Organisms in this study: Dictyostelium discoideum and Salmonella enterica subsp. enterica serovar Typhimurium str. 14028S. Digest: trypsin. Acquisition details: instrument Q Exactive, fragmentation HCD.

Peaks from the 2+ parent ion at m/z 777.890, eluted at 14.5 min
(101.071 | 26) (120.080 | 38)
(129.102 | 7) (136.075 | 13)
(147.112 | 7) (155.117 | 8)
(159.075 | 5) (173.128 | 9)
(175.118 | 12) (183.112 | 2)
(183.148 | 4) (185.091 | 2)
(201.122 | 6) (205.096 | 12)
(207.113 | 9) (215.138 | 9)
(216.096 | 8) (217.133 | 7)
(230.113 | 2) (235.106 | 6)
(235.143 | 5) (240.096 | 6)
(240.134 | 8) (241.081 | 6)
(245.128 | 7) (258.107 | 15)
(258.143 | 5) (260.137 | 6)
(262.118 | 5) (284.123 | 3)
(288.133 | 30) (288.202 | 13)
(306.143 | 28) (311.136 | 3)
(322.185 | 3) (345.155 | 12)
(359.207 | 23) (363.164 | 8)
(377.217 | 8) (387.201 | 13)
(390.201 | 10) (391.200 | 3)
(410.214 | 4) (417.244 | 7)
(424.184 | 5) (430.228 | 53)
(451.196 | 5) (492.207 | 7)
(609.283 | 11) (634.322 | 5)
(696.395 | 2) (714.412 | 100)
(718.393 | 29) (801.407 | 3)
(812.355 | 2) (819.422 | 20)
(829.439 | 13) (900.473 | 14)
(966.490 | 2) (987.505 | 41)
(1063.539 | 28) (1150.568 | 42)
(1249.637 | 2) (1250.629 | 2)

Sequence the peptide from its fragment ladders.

Precursor neutral mass is 1553.765 Da (m/z 777.890, charge state 2+).

Starting from water plus a proton (19.018), the y series reads from the C-terminus:
y1 175.118: +156.100 = R
y2 288.202: +113.084 = L/I
y3 417.244: +129.042 = E
y ion 714.412: +297.168 = a gap (residues unknown)
y ion 829.439: +115.027 = D
y ion 900.473: +71.034 = A
y ion 987.505: +87.032 = S
y ion 1150.568: +163.063 = Y
y ion 1249.637: +99.069 = V
Between the last y ion and the whole peptide (MH+): 305.14 = a gap (residues unknown)

b ions: N-terminus first, starting mass one proton (1.007):
b2 205.096: +204.089 = a gap consistent with F + G
b3 306.143: +101.047 = T

From these steps alone: [204.089 Da]TVYSAD[297.168 Da]ELR. Leu and Ile weigh the same, so both are written L.

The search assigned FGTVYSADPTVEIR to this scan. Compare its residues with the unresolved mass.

The gap of 204.089 is FG, calculated 204.090.
The gap of 297.168 is PTV, calculated 297.169.
The peptide's calculated mass is 1553.773 Da.

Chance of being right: 0.99
Annotated peaks: y6 714.412, y10 1150.568, y9 987.505, imm F 120.080, b3-H2O 288.133, b3 306.143, y8 900.473, y7 829.439, imm Y 136.075, b4-H2O 387.201, y2 288.202, y1 175.118, b2 205.096, int. TV-CO 173.128, int. GTV-H2O 240.134, y3 417.244, int. TV 201.122, int. GT 159.075, int. GTV 258.143, int. ADP 284.123, y11 iso1 1250.629, int. TV-H2O 183.112, y11 1249.637, y6-H2O 696.395